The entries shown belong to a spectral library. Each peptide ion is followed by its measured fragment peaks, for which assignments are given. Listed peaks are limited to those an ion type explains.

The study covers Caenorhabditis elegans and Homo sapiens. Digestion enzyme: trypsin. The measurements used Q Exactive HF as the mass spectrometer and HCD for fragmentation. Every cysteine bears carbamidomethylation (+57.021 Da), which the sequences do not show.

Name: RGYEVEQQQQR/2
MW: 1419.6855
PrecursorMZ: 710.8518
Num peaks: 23
101.072 8 imm Q
102.056 3 imm E
112.088 9 imm R-NH3
136.076 41 imm Y
157.109 11 y(1)-H2O
158.092 9 y(1)-NH3
175.119 44 y(1)
197.105 4 b(2)-NH3
286.151 6 y(2)-NH3
506.239 11 b(4)
577.311 4 a(5)
605.304 10 b(5)
687.353 9 y(5)
701.847 5 precursor-H2O²⁺
702.338 100 precursor-NH3²⁺
734.350 16 b(6)
816.390 5 y(6)
862.415 7 b(7)
915.460 9 y(7)
990.478 10 b(8)
1118.531 5 b(9)
1246.592 7 b(10)
1264.589 12 y(10)
Reliability: near certain